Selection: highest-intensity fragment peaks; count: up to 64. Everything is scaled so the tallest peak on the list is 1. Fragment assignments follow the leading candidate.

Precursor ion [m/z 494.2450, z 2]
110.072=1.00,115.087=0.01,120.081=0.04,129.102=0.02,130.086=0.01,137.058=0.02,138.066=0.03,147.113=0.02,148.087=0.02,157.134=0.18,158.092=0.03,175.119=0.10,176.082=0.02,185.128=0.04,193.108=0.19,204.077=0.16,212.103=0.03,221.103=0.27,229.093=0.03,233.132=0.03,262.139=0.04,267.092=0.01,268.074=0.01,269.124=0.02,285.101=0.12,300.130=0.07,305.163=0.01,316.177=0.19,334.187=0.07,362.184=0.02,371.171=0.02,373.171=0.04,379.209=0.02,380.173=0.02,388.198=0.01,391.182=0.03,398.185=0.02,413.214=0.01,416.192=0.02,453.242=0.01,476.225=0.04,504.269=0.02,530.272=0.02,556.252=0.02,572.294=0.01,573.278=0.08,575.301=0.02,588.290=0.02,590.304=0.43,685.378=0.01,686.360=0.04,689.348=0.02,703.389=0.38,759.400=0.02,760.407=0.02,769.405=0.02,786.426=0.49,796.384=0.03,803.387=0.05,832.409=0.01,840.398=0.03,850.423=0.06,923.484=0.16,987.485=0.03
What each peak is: 175.12 (y1 +R) | 379.21 (y3 +GF) | 590.30 (y5 +PN) | 703.39 (y6 +L) | 850.42 (y7 +M(+15.99)) | 285.10 (b2 +HM(+15.99)) | 398.19 (b3 +L) | 158.09 (y1-NH3) | 305.16 (y2-NH3) | 362.18 (y3-NH3) | 476.23 (y4-NH3) | 573.28 (y5-NH3) | 686.36 (y6-NH3) | 786.43 (y7-CH4SO) | 221.10 (b2-CH4SO) | 267.09 (b2-H2O) | 334.19 (b3-CH4SO) | 380.17 (b3-H2O) | 987.49 (precursor) | 212.10 (int PN) | 269.12 (int PNG) | 416.19 (int PNGF) | 110.07 (H immonium) | 120.08 (F immonium)
Putative IDs:
- HM(+15.99)LPNGFR | very high, 99%
Calculated mass: 986.4756 Da | Bond coverage: 5 of 7 | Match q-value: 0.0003 | Order taken from the database: P4-N5, G6-F7

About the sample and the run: Organisms in this study: Spodoptera frugiperda and Trichoplusia ni. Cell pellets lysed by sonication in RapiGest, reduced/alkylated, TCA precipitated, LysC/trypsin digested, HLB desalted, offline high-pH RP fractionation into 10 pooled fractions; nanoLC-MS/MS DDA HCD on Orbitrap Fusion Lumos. Recorded for this sample: strain: Sf21; material: cells; extract: tryptic peptides, high pH reversed-phase prefractionated; method: MaxQuant Andromeda peak list, HCD FTMS. Digest: trypsin. The peak lists were processed by MaxQuant, which moves fragments of known charge to their 1+ m/z.